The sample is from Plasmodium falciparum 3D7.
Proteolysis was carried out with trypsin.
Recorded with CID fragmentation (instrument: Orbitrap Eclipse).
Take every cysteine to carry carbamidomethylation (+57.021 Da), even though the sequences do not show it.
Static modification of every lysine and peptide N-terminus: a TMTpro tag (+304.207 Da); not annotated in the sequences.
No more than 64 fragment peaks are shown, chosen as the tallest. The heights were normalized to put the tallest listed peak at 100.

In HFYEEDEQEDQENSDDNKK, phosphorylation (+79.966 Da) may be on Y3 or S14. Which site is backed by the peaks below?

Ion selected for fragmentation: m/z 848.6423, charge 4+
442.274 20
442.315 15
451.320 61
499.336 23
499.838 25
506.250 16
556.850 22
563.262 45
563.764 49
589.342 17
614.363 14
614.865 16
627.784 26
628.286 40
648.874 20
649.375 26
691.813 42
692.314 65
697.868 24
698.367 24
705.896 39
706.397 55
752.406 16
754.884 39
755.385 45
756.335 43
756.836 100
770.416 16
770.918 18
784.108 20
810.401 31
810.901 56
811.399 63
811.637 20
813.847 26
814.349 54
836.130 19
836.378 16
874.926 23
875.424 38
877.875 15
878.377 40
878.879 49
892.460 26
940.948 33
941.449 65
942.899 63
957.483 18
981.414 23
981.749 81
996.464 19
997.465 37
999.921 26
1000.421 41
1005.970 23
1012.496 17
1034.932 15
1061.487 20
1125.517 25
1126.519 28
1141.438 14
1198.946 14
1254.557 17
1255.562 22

The peptide is HFYEEDEQEDQENS[Phospho]DDNKK, with the modification on S14. b6++ at 563.262, b8++ at 691.813 and b9++ at 756.335: consistent with S14, not with Y3.

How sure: firm
Assignments: {"b1": 442.27, "y2++": 442.32, "y1": 451.32, "y3++": 499.34, "y3++ M+1": 499.84, "y4++": 556.85, "b6++": 563.26, "b6++ M+1": 563.76, "b2": 589.34, "y5++": 614.36, "y5++ M+1": 614.87, "b7++": 627.78, "b7++ M+1": 628.29, "y6-H3PO4++": 648.87, "y6-H3PO4++ M+1": 649.38, "b8++": 691.81, "b8++ M+1": 692.31, "y6++": 697.87, "y6++ M+1": 698.37, "y7-H3PO4++": 705.90, "y7-H3PO4++ M+1": 706.40, "b3": 752.41, "y7++": 754.88, "y7++ M+1": 755.39, "b9++": 756.34, "y8-H3PO4++": 770.42, "y8-H3PO4++ M+1": 770.92, "y8-H2O++": 810.40, "y8-H2O++ M+1": 810.90, "y8-H2O++ M+2": 811.40, "b10++": 813.85, "y9-NH3++": 874.93, "y9-NH3++ M+1": 875.42, "b11++": 877.88, "y10++": 940.95, "y10++ M+1": 941.45, "y11-H2O++": 996.46, "b6": 1125.52, "b6 M+1": 1126.52, "b7": 1254.56, "b7 M+1": 1255.56}